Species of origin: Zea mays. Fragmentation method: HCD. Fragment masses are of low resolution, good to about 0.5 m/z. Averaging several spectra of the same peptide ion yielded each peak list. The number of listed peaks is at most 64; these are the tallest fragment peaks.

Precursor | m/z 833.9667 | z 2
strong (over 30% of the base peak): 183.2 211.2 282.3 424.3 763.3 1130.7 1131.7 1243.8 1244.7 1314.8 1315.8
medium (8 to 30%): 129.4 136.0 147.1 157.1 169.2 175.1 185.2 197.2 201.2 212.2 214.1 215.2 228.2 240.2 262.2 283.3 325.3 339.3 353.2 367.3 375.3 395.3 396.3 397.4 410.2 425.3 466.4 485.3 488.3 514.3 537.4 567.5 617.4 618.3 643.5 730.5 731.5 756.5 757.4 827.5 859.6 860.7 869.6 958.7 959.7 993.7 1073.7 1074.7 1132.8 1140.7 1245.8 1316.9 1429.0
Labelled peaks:
147.1: y_1
240.2: b_3
262.2: y_2
325.3: a_4
353.2: b_4
375.3: y_3
396.3: a_5
424.3: b_5
425.3: b_5+i
488.3: y_4
537.4: b_6
617.4: y_5
730.5: y_6
763.3: y_14^2
859.6: y_7
860.7: y_7+i
958.7: y_8
959.7: y_8+i
1073.7: y_9
1074.7: y_9+i
1130.7: y_10
1131.7: y_10+i
1243.8: y_11
1244.7: y_11+i
1314.8: y_12
1315.8: y_12+i
Best candidate: AAPLALGDVEIEIIDK
Confidence in the match: 0.99
Elemental formula: C75H127N17O25
Bonds covered: 14 of 15